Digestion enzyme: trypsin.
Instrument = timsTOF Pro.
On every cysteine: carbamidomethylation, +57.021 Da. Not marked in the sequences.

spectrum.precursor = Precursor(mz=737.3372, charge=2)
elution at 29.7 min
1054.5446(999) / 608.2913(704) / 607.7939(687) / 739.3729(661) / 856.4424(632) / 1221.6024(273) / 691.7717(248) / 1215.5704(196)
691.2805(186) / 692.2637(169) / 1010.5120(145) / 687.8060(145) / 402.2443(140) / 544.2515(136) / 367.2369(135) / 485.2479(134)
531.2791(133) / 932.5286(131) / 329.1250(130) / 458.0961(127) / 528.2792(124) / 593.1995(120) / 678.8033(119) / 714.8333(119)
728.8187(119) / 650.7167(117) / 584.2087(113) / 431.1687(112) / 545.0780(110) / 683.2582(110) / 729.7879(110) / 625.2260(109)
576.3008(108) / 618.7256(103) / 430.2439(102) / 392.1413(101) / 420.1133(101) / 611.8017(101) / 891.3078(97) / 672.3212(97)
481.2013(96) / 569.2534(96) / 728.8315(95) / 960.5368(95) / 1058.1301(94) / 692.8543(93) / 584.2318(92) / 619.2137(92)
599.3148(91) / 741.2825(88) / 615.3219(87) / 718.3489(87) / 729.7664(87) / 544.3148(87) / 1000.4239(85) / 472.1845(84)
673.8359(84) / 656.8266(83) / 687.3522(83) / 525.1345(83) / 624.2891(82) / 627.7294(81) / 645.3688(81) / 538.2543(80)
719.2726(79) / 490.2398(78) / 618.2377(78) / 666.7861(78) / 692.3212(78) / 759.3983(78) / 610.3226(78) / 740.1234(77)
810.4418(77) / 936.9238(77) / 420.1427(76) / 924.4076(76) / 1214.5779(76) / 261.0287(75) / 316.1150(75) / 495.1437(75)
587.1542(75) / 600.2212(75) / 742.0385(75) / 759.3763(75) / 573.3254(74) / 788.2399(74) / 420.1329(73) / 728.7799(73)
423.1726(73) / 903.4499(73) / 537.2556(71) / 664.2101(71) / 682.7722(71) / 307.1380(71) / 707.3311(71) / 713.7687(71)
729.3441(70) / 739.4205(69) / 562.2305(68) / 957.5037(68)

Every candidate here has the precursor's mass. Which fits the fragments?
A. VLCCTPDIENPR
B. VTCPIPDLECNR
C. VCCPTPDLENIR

Choose C, VCCPTPDLENIR.

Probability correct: 99%
Peak assignments: {"a3": 392.14, "y3": 402.24, "b3": 420.13, "y4": 531.28, "internal PDLEN": 569.25, "b5-H2O": 600.22, "y10²⁺": 607.79, "y10²⁺ 13C": 608.29, "b5": 618.24, "y11-H2O²⁺": 678.80, "y11²⁺": 687.81, "p-NH3²⁺": 728.83, "y6": 759.40, "y7": 856.44, "y8": 957.50, "y9": 1054.54, "y10": 1214.58}